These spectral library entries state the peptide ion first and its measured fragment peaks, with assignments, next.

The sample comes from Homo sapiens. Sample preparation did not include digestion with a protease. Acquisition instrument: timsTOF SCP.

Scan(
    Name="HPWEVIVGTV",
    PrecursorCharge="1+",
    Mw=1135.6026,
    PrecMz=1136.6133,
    ions={316.129: 0.06, 365.071: 0.08, 401.209: 0.05, 403.185: 0.33, 413.186: (0.37, "PWE internal"), 415.200: (0.13, "WEV internal"), 420.182: 0.05, 427.202: 0.06, 484.257: 0.05, 492.223: 0.23, 494.220: 0.09, 500.275: 0.06, 511.231: 0.09, 512.250: (0.33, "PWEV internal"), 514.196: 0.06, 522.317: 0.05, 528.285: (0.25, "WEVI internal"), 537.231: 0.08, 541.342: 0.05, 548.136: 0.05, 550.240: (0.19, "b4"), 552.249: 0.05, 563.127: 0.06, 568.365: 0.05, 569.257: 0.08, 573.117: 0.05, 610.286: 0.05, 622.312: 0.07, 625.340: (0.16, "PWEVI internal"), 627.353: 0.17, 631.300: (0.15, "b5-18"), 645.346: 0.05, 649.312: (0.36, "b5"), 675.205: 0.06, 679.409: 0.05, 682.365: 0.08, 684.336: 0.06, 719.232: 0.06, 724.390: 0.09, 726.411: 0.05, 735.406: 0.10, 744.387: (0.25, "b6-18"), 745.400: (0.05, "b6-18 M+1"), 762.395: (0.25, "b6"), 764.395: 0.15, 781.430: 0.05, 825.382: 0.05, 836.380: 0.07, 844.468: 0.06, 861.470: (0.38, "b7"), 875.299: 0.07, 902.510: (0.09, "y8"), 904.511: 0.07, 918.507: (0.09, "b8"), 922.421: 0.05, 925.453: 0.06, 930.497: 0.06, 931.444: 0.06, 1000.563: 0.09, 1019.554: (0.08, "b9"), 1022.559: 0.08, 1077.528: 0.05, 1093.710: 0.06, 1118.620: (1.00, "p-18")}
)
Estimated confidence: 0.99

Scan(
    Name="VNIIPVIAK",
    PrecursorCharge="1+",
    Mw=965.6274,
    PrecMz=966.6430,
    ions={214.120: (0.11, "b2"), 218.149: (0.02, "y2"), 282.180: 0.02, 299.212: (0.02, "a3"), 310.216: (0.16, "IPV internal"), 327.205: (0.44, "b3"), 331.235: (0.06, "y3"), 332.296: 0.01, 341.222: (0.02, "NII internal"), 353.259: 0.03, 358.228: 0.02, 381.251: (0.04, "PVIA internal"), 382.195: 0.02, 395.267: 0.02, 400.268: 0.02, 409.277: 0.02, 412.298: (0.05, "y4-18"), 426.256: 0.01, 430.302: (0.02, "y4"), 433.217: 0.01, 440.286: (0.16, "b4"), 494.340: 0.02, 496.298: 0.02, 501.146: 0.01, 506.300: 0.01, 523.327: 0.05, 527.359: (1.00, "y5"), 529.637: 0.01, 537.341: (0.09, "b5"), 540.191: 0.02, 540.357: 0.01, 573.188: 0.01, 617.155: 0.01, 618.399: (0.02, "b6-18"), 636.408: (0.12, "b6"), 640.438: (0.07, "y6"), 705.412: 0.02, 732.468: (0.04, "b7-17"), 808.529: 0.02, 820.539: (0.03, "b8"), 836.452: 0.02, 850.521: (0.02, "y8-17"), 868.563: 0.02, 879.546: 0.03, 920.277: 0.02, 938.494: 0.03, 938.623: 0.02, 949.620: (0.04, "p-17"), 974.035: 0.01}
)
Estimated confidence: 0.99

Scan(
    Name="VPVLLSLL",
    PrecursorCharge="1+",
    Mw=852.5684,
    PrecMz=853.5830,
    ions={227.178: (0.05, "y2-18"), 268.202: (0.02, "a3"), 282.221: 0.01, 296.198: (0.27, "b3"), 300.195: 0.03, 308.157: 0.02, 310.215: (0.47, "PVL internal"), 313.225: 0.01, 314.211: (0.07, "y3-18"), 327.241: 0.01, 332.219: (0.07, "y3"), 352.222: 0.02, 355.192: 0.01, 364.264: 0.02, 368.261: 0.04, 379.240: 0.06, 381.288: (0.29, "a4"), 395.298: 0.17, 399.301: 0.02, 409.283: (1.00, "b4"), 414.280: 0.01, 423.298: (0.62, "PVLL internal"), 423.351: 0.02, 427.291: (0.07, "y4-18"), 445.302: (0.04, "y4"), 447.294: 0.01, 449.322: 0.02, 451.291: 0.03, 465.312: 0.02, 477.344: 0.03, 478.304: 0.20, 482.336: 0.01, 492.321: 0.18, 494.372: (0.42, "a5"), 496.315: 0.04, 498.364: 0.01, 508.351: 0.02, 510.330: (0.24, "PVLLS internal"), 522.365: (0.80, "b5"), 526.363: 0.04, 532.351: 0.01, 558.392: (0.14, "y5"), 563.371: 0.06, 581.405: (0.10, "a6"), 587.391: 0.01, 590.434: 0.03, 590.986: 0.01, 591.386: (0.78, "b6-18"), 605.408: 0.23, 609.395: (0.59, "b6"), 609.512: 0.01, 623.412: (0.13, "PVLLSL internal"), 657.444: (0.02, "y6"), 658.452: 0.03, 676.475: 0.04, 677.477: 0.08, 694.489: (0.19, "a7"), 704.472: (0.47, "b7-18"), 722.482: (0.27, "b7"), 736.497: (0.04, "y7-18"), 740.488: 0.01, 754.506: (0.17, "y7"), 817.561: 0.01, 835.565: (0.10, "p-18")}
)
Estimated confidence: 0.95

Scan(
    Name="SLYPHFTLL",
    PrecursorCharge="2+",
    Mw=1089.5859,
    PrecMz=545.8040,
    ions={270.188: 0.02, 357.202: 0.02, 390.189: 0.02, 401.678: 0.02, 407.176: 0.02, 416.200: 0.02, 445.221: 0.03, 445.749: (0.07, "y7^2"), 489.280: 0.04, 497.285: 0.04, 502.042: 0.02, 505.727: 0.02, 542.820: 0.02, 548.317: 0.02, 577.117: 0.03, 597.317: 0.04, 597.600: 0.02, 598.309: (0.02, "b5"), 600.087: 0.02, 600.407: 0.03, 601.220: 0.02, 602.648: 0.02, 616.647: 0.03, 617.360: 0.02, 626.651: 0.05, 630.360: (0.09, "y5"), 638.734: 0.02, 646.302: 0.09, 653.275: 0.02, 674.113: 0.02, 676.835: 0.02, 684.468: 0.02, 696.390: 0.03, 708.340: 0.02, 709.418: (0.02, "y6-18"), 727.414: (0.23, "y6"), 741.369: 0.04, 745.363: (0.05, "b6"), 759.379: 0.06, 777.448: 0.02, 818.453: 0.02, 828.399: (0.02, "b7-18"), 831.543: 0.03, 844.470: 0.02, 846.424: (0.10, "b7"), 861.466: 0.02, 869.771: 0.02, 890.484: (0.25, "y7"), 915.492: 0.04, 928.451: 0.04, 931.507: (0.09, "a8"), 941.473: (0.05, "b8-18"), 959.511: (0.13, "b8"), 976.539: 0.02, 1003.547: (0.07, "y8"), 1029.523: 0.04, 1074.620: 0.04, 1087.634: 0.05, 1089.293: 0.10, 1090.562: 1.00, 1092.603: 0.54, 1191.650: 0.07, 1192.222: 0.05, 1338.637: 0.06}
)
Estimated confidence: 0.99